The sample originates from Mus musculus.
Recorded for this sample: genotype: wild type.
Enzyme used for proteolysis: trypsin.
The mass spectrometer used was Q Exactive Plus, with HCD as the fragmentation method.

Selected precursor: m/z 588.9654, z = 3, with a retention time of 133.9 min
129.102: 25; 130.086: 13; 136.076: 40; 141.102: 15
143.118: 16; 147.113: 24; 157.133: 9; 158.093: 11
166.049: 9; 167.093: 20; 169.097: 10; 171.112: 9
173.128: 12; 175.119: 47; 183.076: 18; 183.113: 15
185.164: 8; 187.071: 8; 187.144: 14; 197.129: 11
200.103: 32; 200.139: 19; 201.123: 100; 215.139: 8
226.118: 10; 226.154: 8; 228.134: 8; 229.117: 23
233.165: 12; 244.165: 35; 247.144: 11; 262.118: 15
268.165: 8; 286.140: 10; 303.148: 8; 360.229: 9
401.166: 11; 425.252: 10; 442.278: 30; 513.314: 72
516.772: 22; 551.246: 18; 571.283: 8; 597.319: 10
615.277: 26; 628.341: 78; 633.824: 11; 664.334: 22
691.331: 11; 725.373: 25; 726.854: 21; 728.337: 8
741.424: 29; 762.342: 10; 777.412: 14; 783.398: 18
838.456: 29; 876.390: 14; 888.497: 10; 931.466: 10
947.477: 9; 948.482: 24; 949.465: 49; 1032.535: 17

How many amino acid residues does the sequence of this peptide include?
Its length is 14 residues.

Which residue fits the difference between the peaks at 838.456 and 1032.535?
Gap of 194.079 observed, consistent with residue mass 194.080 for histidine (H) with carbamidomethylation.

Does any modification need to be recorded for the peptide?
Yes. Modification entry: carbamidomethylation on H8.

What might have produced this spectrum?
AQLADSFH(+57.02)LQQFFR [very likely]

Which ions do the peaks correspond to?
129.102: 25 [?]; 130.086: 13 [?]; 136.076: 40 [?]; 141.102: 15 [?]
143.118: 16 [?]; 147.113: 24 [?]; 157.133: 9 [?]; 158.093: 11 [y1-NH3]
166.049: 9 [?]; 167.093: 20 [?]; 169.097: 10 [?]; 171.112: 9 [?]
173.128: 12 [?]; 175.119: 47 [y1]; 183.076: 18 [b2-NH3]; 183.113: 15 [?]
185.164: 8 [?]; 187.071: 8 [?]; 187.144: 14 [?]; 197.129: 11 [?]
200.103: 32 [b2]; 200.139: 19 [?]; 201.123: 100 [?]; 215.139: 8 [?]
226.118: 10 [?]; 226.154: 8 [?]; 228.134: 8 [?]; 229.117: 23 [?]
233.165: 12 [?]; 244.165: 35 [?]; 247.144: 11 [?]; 262.118: 15 [?]
268.165: 8 [?]; 286.140: 10 [?]; 303.148: 8 [?]; 360.229: 9 [?]
401.166: 11 [?]; 425.252: 10 [?]; 442.278: 30 [?]; 513.314: 72 [?]
516.772: 22 [y7++]; 551.246: 18 [?]; 571.283: 8 [?]; 597.319: 10 [y4]
615.277: 26 [?]; 628.341: 78 [?]; 633.824: 11 [y9++]; 664.334: 22 [?]
691.331: 11 [y10++]; 725.373: 25 [y5]; 726.854: 21 [y11++]; 728.337: 8 [?]
741.424: 29 [?]; 762.342: 10 [?]; 777.412: 14 [?]; 783.398: 18 [y12++]
838.456: 29 [y6]; 876.390: 14 [?]; 888.497: 10 [?]; 931.466: 10 [?]
947.477: 9 [?]; 948.482: 24 [?]; 949.465: 49 [?]; 1032.535: 17 [y7]

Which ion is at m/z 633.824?
The signal at m/z 633.824 corresponds to y9++, namely the last 9 residues (SFHLQQFFR), charge 2+.

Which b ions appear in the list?
b2.

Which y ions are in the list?
y1, y4, y5, y6, y7, y9, y10, y11 and y12.